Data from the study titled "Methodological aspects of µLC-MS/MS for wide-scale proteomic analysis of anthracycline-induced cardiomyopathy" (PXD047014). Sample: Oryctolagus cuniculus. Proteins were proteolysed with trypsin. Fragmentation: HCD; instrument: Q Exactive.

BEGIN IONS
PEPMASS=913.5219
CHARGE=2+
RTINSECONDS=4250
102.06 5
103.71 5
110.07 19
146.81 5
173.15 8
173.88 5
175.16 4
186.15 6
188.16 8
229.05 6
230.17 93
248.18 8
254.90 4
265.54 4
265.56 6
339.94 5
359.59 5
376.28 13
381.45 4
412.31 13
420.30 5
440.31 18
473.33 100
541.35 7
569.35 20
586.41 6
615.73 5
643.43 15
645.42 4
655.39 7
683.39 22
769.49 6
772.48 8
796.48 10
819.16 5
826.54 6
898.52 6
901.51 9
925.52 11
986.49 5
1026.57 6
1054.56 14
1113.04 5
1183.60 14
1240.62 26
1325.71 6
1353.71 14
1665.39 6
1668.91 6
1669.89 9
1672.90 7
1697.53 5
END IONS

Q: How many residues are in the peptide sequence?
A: It contains 12 residues.

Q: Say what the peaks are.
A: [(376.28, "y1 +K(tmt)"), (473.33, "y2 +P"), (586.41, "y3 +L"), (643.43, "y4 +G"), (772.48, "y5 +E"), (901.51, "y6 +E"), (440.31, "b2 +(tmt)-PL"), (569.35, "b3 +E"), (683.39, "b4 +N"), (796.48, "b5 +L"), (925.52, "b6 +E"), (1054.56, "b7 +E"), (1183.60, "b8 +E"), (1240.62, "b9 +G"), (1353.71, "b10 +L"), (412.31, "a2"), (541.35, "a3"), (655.39, "a4"), (1026.57, "a7"), (1325.71, "a10"), (102.06, "immonium E"), (230.17, "cleaved tag")]

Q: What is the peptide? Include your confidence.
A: {"(tmt)-PLENLEEEGLPK(tmt)": "99%"}